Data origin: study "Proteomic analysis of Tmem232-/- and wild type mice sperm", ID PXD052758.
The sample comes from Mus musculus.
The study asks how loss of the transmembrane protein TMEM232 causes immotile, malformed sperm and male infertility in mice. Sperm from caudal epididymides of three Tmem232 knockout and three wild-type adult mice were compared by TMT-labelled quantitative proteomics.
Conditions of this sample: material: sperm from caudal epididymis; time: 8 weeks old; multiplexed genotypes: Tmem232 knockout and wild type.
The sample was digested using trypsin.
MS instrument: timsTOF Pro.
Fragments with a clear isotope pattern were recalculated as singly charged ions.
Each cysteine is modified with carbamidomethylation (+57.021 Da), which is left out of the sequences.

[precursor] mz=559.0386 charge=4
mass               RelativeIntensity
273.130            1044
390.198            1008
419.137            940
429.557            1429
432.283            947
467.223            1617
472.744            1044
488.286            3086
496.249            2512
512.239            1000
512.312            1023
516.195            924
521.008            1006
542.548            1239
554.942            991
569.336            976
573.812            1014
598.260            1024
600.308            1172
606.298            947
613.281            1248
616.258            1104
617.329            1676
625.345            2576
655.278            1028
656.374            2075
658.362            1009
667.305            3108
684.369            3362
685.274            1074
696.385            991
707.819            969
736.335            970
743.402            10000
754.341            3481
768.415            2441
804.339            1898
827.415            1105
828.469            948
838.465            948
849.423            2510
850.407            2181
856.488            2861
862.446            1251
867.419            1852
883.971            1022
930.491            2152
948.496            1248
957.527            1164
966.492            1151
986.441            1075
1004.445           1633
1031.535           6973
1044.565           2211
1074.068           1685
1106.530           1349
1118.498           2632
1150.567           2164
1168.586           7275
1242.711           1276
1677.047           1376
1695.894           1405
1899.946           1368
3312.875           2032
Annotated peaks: 390.198 -> y10(3+) | 467.223 -> b4 | 488.286 -> y4 | 606.298 -> b17(3+) | 625.345 -> y5 | 667.305 -> b6 | 696.385 -> y6 | 736.335 -> b7-H2O | 754.341 -> b7 | 849.423 -> b8-H2O | 867.419 -> b8 | 883.971 -> y16(2+) | 930.491 -> y8 | 948.496 -> y17(2+) | 966.492 -> b9 | 1031.535 -> y9 | 1150.567 -> y10-H2O | 1168.586 -> y10 | 1695.894 -> y15
Call: SHLEAESIVVHTYAAHALER
Probability correct: 98%
Competing matches: none close
Modified residues: none
Molecular formula: C98H153N29O31
Calculated mass: 2232.1287 Da
Explained intensity: 38%
Bonds covered: 14 of 19
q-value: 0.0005
Protein match: Exportin-2 (Cse1l, Q9ERK4)
Position in protein: 509-528
Protein's organism: Mus musculus
Neutral mass: 2232.125 Da
Peptide ends: one end was not made by the enzyme